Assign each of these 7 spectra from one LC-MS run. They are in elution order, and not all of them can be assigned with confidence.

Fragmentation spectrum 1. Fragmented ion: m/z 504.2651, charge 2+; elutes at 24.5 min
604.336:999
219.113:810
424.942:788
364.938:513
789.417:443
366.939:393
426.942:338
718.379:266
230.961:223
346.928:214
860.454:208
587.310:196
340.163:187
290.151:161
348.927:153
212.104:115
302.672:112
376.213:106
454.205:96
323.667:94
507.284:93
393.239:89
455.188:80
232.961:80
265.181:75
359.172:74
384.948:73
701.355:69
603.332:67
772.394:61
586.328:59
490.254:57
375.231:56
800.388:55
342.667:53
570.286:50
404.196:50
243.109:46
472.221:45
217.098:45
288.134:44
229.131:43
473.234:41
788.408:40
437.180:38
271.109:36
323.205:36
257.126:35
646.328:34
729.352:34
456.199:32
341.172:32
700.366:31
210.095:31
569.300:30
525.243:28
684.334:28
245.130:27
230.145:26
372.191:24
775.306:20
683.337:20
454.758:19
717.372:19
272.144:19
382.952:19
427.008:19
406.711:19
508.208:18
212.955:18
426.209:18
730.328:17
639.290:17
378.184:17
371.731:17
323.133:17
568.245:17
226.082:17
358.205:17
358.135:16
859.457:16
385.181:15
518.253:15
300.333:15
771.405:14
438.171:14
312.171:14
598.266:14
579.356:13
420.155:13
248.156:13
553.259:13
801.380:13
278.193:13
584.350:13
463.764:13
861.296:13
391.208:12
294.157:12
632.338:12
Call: FAANPNQNK[+4.0251]
Match probability: 0.99
Assigned peaks: 212.10: int(NP); 219.11: b2+; 243.11: int(NQ); 248.16: y2-NH3+; 257.13: int(AAN); 265.18: y2+; 290.15: b3+; 294.16: y5-NH3++; 302.67: y5++; 340.16: int(PNQ); 375.23: y3-H2O+; 376.21: y3-NH3+; 393.24: y3+; 404.20: b4+; 454.21: int(NPNQ); 490.25: y4-NH3+; 507.28: y4+; 587.31: y5-NH3+; 598.27: b6-NH3+; 604.34: y5+; 701.36: y6-NH3+; 718.38: y6+; 772.39: y7-NH3+; 789.42: y7+; 860.45: y8+

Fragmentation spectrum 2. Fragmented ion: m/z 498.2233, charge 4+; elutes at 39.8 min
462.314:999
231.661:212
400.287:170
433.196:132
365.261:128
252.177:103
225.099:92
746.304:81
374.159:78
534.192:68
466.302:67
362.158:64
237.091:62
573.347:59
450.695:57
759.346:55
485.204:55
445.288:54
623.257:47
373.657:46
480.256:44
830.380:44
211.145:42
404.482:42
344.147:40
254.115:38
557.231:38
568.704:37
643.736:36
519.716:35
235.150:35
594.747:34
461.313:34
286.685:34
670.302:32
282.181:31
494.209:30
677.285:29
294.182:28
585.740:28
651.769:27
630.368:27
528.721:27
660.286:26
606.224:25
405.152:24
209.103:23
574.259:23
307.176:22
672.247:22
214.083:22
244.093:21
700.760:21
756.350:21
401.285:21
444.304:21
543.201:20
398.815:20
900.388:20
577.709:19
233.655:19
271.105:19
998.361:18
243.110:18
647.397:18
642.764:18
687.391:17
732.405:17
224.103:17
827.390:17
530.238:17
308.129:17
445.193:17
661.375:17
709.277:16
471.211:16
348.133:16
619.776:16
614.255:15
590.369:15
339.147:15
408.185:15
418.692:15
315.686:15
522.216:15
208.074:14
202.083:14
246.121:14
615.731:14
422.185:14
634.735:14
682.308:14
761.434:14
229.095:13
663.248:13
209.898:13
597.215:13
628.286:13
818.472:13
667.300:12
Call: SHHAPM[+15.9949]S[+79.9663]PGSSGGGGQPLAR[+6.0201]
Match probability: 0.99
Assigned peaks: 202.08: int(SGG); 209.10: int(HA); 211.15: int(PL); 225.10: b2+; 229.10: int(GGGG); 231.66: y4++; 235.15: y2-NH3+; 243.11: int(GGQ); 252.18: y2+; 282.18: int(PLA); 315.69: y6-NH3++; 339.15: b6++; 344.15: b3-H2O+; 362.16: b3+; 365.26: y3+; 373.66: b7-H3PO4++; 422.19: b8-H3PO4++; 433.20: b4+; 444.30: y4-H2O+; 445.29: y4-NH3+; 450.70: b9-H3PO4++; 462.31: y4+; 494.21: b10-H3PO4++; 534.19: b10-H2O++; 543.20: b10++; 573.35: y5-NH3+; 577.71: b11-H2O++; 590.37: y5+; 594.75: b13-H3PO4++; 606.22: b12-H2O++; 623.26: b14-H3PO4++; 630.37: y6-NH3+; 634.74: b13-H2O++; 643.74: b13++; 647.40: y6+; 651.77: b15-H3PO4++; 663.25: b14-H2O++; 672.25: b14++; 677.29: b6+; 687.39: y7-NH3+; 700.76: b15++; 746.30: b7-H3PO4+; 761.43: y8+; 900.39: b9-H3PO4+; 998.36: b9+

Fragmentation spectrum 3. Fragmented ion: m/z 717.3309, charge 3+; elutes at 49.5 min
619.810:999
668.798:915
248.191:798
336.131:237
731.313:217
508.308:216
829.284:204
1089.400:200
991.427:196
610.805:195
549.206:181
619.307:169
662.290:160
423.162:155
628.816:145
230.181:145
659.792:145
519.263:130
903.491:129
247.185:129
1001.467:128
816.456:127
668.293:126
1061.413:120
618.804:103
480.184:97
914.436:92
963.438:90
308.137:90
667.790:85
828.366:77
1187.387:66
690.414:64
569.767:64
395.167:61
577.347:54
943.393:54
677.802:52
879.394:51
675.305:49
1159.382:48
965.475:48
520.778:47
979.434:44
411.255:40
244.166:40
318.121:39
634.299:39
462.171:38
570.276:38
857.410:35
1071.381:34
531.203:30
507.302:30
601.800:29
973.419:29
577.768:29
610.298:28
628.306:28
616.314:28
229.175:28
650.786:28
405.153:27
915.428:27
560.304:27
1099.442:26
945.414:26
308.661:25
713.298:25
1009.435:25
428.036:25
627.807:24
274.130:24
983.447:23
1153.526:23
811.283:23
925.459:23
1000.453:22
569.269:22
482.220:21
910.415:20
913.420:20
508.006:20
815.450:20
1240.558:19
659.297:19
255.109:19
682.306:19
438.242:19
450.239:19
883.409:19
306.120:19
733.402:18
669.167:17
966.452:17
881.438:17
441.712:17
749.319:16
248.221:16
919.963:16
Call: SR[+6.0201]DAT[+79.9663]PPVSPINM[+15.9949]EDQER[+6.0201]
Match probability: 0.55
Could also be: S[+79.9663]R[+6.0201]DATPPVSPINM[+15.9949]EDQER[+6.0201], probability 0.25
The peaks do not settle the modification site.
Assigned peaks (top candidate): 308.66: b6-H3PO4++; 438.24: y3+; 450.24: b9-H3PO4++; 519.26: b5-H3PO4+; 616.31: b6-H3PO4+; 682.31: y5+; 879.39: y7-CH4SO+; 910.42: b8+; 943.39: y7+; 979.43: b9-H2O+; 1153.53: y9+; 1240.56: y10+

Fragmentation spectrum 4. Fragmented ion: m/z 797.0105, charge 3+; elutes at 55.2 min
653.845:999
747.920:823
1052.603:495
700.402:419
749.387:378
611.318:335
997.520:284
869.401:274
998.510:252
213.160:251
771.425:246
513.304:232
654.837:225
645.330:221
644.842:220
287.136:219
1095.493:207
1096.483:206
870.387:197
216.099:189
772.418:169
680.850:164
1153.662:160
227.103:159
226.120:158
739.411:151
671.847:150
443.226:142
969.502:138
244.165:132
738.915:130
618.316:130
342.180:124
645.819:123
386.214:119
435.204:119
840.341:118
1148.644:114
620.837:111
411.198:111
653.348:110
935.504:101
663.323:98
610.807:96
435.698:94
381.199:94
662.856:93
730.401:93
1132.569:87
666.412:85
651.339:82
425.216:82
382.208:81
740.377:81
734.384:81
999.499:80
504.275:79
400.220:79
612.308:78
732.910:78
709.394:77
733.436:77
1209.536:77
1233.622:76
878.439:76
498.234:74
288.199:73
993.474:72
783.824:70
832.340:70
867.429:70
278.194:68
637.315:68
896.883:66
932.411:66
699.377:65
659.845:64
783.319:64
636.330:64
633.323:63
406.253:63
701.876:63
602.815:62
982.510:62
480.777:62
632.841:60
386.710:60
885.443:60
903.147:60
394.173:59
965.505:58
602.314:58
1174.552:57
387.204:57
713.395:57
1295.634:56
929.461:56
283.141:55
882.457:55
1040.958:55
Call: VLSQALNGDS[+79.9663]DSEDM[+15.9949]LNSEHK[+4.0251]
Match probability: 0.75
Could also be: VLSQALNGDSDS[+79.9663]EDM[+15.9949]LNSEHK[+4.0251], probability 0.15
The peaks do not settle the modification site.
Assigned peaks (top candidate): 213.16: b2+; 288.20: y2+; 400.22: y3-NH3+; 504.28: y4+; 618.32: y5+; 709.39: b7-NH3+; 713.40: y6-H2O+; 783.32: y14-H3PO4++; 783.82: y14-H3PO4++ iso1; 840.34: y15-H3PO4++; 878.44: y7+; 896.88: y16-H3PO4++; 932.41: y17-H3PO4++; 993.47: y8+; 1096.48: y20-H3PO4++; 1209.54: y10+

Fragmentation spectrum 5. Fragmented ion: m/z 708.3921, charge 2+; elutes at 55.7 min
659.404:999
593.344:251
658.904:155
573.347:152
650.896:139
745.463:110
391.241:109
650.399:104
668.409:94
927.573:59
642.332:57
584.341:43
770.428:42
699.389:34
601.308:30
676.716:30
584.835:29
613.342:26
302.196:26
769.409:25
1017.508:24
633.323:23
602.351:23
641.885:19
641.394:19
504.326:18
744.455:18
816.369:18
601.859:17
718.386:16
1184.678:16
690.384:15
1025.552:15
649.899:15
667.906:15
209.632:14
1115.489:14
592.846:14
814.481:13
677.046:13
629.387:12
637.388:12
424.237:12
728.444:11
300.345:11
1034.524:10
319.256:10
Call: R[+6.0201]IDIS[+79.9663]PSTFR[+6.0201]K[+4.0251]
Match probability: 0.60
Assigned peaks: 391.24: b3+; 504.33: b4+; 573.35: b5-H3PO4+; 584.34: b10-H3PO4++; 633.32: b10++; 659.40: precursor-H3PO4++; 699.39: precursor-H2O++; 745.46: y6+; 814.48: y7-H3PO4+; 927.57: y8-H3PO4+; 1025.55: y8+

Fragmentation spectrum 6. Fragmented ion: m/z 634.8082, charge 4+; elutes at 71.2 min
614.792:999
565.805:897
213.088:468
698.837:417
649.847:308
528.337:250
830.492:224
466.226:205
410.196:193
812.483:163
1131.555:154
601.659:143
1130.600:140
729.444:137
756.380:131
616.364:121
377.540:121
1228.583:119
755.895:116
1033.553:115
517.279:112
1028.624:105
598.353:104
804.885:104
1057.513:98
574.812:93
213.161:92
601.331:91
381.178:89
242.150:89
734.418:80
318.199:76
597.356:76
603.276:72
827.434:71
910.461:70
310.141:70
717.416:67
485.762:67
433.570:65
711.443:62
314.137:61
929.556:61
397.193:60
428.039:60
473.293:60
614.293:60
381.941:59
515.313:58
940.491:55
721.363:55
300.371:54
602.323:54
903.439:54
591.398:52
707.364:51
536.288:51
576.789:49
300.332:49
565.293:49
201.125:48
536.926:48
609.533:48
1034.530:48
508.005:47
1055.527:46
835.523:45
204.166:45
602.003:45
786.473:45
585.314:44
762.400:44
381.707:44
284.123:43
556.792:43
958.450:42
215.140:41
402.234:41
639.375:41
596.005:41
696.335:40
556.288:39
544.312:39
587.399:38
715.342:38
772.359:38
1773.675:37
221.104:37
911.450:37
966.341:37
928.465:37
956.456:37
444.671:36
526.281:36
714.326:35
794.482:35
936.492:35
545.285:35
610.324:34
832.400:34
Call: AK[+4.0251]S[+79.9663]ELTLTPDPAPPMAHS[+79.9663]PLHR[+6.0201]
Match probability: 0.95
Assigned peaks: 204.17: b2+; 213.09: int(PD); 215.14: int(LT); 310.14: int(PDP); 314.14: int(TPD); 318.20: y2+; 381.18: int(PDPA); 397.19: int(APPM); 402.23: b4-H3PO4+; 410.20: y10+++; 466.23: y12+++; 515.31: b5-H3PO4+; 517.28: y9-H3PO4++; 528.34: y4+; 536.93: y14+++; 565.81: y10-H3PO4++; 597.36: y5-H3PO4+; 601.33: y11-H3PO4++; 610.32: precursor-H3PO4++++; 614.79: y10++; 616.36: b6-H3PO4+; 649.85: y12-H3PO4++; 696.34: b6-H2O+; 698.84: y12++; 707.36: y13-H3PO4++; 714.33: b6+; 729.44: b7-H3PO4+; 734.42: y6-H3PO4+; 755.90: y14-H3PO4++; 804.89: y14++; 827.43: b7+; 830.49: b8-H3PO4+; 832.40: y6+; 903.44: y7+; 910.46: b8-H2O+; 911.45: b8-NH3+; 928.47: b8+; 936.49: y8-H3PO4+; 1033.55: y9-H3PO4+; 1034.53: y19-H3PO4++; 1130.60: y10-H3PO4+; 1228.58: y10+

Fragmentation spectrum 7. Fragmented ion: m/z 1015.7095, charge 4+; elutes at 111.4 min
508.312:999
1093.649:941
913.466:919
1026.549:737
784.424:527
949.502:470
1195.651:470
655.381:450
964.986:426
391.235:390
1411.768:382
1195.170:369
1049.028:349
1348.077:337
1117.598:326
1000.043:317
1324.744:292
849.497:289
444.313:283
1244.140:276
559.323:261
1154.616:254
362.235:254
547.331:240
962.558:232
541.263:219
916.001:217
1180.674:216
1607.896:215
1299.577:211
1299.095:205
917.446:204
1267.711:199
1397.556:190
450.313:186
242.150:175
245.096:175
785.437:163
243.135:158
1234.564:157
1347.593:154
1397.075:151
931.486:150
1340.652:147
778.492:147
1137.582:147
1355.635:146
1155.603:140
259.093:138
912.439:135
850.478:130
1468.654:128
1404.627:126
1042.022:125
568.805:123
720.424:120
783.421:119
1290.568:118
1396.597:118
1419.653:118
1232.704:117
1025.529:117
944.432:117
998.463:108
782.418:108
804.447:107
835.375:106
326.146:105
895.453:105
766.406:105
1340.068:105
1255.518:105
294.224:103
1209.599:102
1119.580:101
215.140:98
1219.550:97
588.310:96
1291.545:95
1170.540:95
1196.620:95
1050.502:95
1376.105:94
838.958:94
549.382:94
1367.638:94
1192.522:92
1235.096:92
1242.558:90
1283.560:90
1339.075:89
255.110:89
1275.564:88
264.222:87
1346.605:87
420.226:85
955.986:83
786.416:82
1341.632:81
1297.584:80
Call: NASASFQELEDK[+4.0251]K[+4.0251]ELS[+79.9663]EES[+79.9663]EDEELQLEEFPM[+15.9949]LK[+4.0251]
Match probability: 0.25
Could also be: NAS[+79.9663]ASFQELEDK[+4.0251]K[+4.0251]ELS[+79.9663]EESEDEELQLEEFPM[+15.9949]LK[+4.0251], probability 0.20; NAS[+79.9663]AS[+79.9663]FQELEDK[+4.0251]K[+4.0251]ELSEESEDEELQLEEFPM[+15.9949]LK[+4.0251], probability 0.20; NASAS[+79.9663]FQELEDK[+4.0251]K[+4.0251]ELS[+79.9663]EESEDEELQLEEFPM[+15.9949]LK[+4.0251], probability 0.10
The peaks do not settle the modification site.
Assigned peaks (top candidate): 255.11: b3-H2O+; 264.22: y2+; 326.15: b4-H2O+; 444.31: y4-CH4SO+; 508.31: y4+; 568.81: y9-H2O++; 655.38: y5+; 720.42: y6-CH4SO+; 766.41: y6-H2O+; 784.42: y6+; 895.45: y7-H2O+; 913.47: y7+; 962.56: y8-CH4SO+; 1026.55: y8+; 1137.58: y9-NH3+; 1154.62: y9+; 1192.52: b11+; 1267.71: y10+; 1283.56: b22-H3PO4++; 1348.08: b23-H3PO4++; 1397.08: b23++; 1404.63: b24-H3PO4++; 1468.65: b25-H3PO4++

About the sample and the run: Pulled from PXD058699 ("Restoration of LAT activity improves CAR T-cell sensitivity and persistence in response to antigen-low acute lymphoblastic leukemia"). The sample was prepared from Homo sapiens. Sample conditions: strain: Jurkat (CD22BBz CAR clone) co-incubated with NALM6; material: cells; time: 15 min co-incubation; extract: phosphopeptides (TiO2 and Fe-NTA enrichment); fraction: high pH fraction 11. enzyme=trypsin. Instrument: Q Exactive HF-X; fragmentation: HCD.